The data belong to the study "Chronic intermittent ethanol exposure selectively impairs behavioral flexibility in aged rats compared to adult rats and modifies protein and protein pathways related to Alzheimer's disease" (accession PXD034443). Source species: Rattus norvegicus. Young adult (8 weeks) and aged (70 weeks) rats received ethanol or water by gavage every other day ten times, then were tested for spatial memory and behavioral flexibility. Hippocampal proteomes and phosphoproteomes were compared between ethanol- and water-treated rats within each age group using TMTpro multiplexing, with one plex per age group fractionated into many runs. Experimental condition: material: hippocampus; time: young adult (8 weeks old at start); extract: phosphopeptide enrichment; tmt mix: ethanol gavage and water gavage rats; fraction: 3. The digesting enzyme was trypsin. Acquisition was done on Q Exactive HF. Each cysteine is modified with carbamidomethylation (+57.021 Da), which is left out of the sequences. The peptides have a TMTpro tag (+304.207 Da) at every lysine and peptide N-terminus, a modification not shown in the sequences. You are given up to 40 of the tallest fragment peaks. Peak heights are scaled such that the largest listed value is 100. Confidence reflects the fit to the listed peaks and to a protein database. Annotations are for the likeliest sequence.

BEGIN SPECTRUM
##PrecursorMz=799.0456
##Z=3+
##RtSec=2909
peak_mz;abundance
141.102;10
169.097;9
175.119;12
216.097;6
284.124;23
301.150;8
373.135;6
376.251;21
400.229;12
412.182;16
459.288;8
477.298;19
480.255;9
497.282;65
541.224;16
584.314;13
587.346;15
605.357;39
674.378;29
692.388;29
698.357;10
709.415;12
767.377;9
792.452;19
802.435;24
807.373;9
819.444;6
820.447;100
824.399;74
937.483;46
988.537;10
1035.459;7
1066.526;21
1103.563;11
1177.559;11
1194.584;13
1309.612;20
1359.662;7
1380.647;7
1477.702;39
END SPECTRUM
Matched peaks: int. PA-CO = 141.102, int. PA = 169.097, y1 = 175.119, int. QS = 216.097, int. PAD = 284.124, int. DQE = 373.135, b1 = 376.251, y3 = 400.229, int. QPAD = 412.182, b2-H2O = 459.288, b2 = 477.298, y4-NH3 = 480.255, y4 = 497.282, int. PADQE = 541.224, y5 = 584.314, b3-H2O = 587.346, b3 = 605.357, b4-H2O = 674.378, b4 = 692.388, y6 = 698.357, y7-H3PO4 = 767.377, a5 = 792.452, b5-H2O = 802.435, b5 = 820.447, y8-H3PO4 = 824.399, y9-H3PO4 = 937.483, b7 = 988.537, y9 = 1035.459, y10-H3PO4 = 1066.526, b8 = 1103.563, y11-H3PO4 = 1194.584, y12-H3PO4 = 1309.612, y13-H3PO4 = 1380.647, y14-H3PO4 = 1477.702
Leading candidate: ATQSQPADQELGS(+79.97)NSPPQR
Match confidence: 98%
Other candidates: none found
Modified residues: phosphorylation on S13
Formula: C89[13C]7H157N28[15N]2O39P
Calculated mass: 2394.1137 Da
Error: +0.5 ppm
Backbone bonds with an ion: 13 of 18
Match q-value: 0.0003
Order not shown by the fragments: P6-A7, Q9-E10, L11-S13, P17-Q18